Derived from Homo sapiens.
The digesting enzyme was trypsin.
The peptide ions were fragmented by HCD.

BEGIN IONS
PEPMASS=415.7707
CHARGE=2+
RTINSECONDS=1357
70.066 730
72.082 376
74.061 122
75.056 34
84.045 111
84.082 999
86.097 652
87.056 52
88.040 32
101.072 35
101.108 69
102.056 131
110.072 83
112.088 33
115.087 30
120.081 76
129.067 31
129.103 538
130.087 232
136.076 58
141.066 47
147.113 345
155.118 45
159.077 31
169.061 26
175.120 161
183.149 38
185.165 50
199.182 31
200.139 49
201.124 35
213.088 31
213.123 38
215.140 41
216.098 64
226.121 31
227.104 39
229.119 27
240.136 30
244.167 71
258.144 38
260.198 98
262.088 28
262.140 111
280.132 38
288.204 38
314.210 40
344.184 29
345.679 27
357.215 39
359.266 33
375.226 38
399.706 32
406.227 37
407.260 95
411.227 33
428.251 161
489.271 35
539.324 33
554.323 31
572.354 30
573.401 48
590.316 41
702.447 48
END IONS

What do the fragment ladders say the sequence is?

The precursor sits at m/z 415.7707 with charge 2+, so the neutral mass is 829.527 Da.

y ladder, read from the C-terminal end, beginning with water plus a proton (19.018):
y1 147.113: +128.095 = K
y2 260.198: +113.085 = L/I
y3 359.266: +99.068 = V
y5 573.401: +214.135 = a mass that would fit L/I + T
y6 702.447: +129.046 = E
Spacing between the final y ion and MH+: 128.09 = K

What the steps support is KE[214.135]VLK; they leave the rest open. Each L may be isoleucine.

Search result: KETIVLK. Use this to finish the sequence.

- TI: calculated 214.132, observed 214.135
Whole peptide: calculated 829.527 Da, measured 829.527.

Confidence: strong
Annotated peaks:
imm. V	72.082
imm. T	74.061
imm. E-H2O	84.045
imm. K-NH3	84.082
imm. L/I	86.097
a1	101.108
imm. E	102.056
y1-H2O	129.103
y1-NH3	130.087
y1	147.113
b2-H2O	240.136
b2	258.144
y2	260.198
int(TIV)	314.210
int(ETI)	344.184
y3	359.266
p-NH3++	407.260
b5-NH3	554.323
y5	573.401
y6	702.447
Looks chimeric with: KVEAPETNIDK (3+), giving y2 262.140, b3 357.215, y3 375.226, b4 428.251, y4 489.271, y5 590.316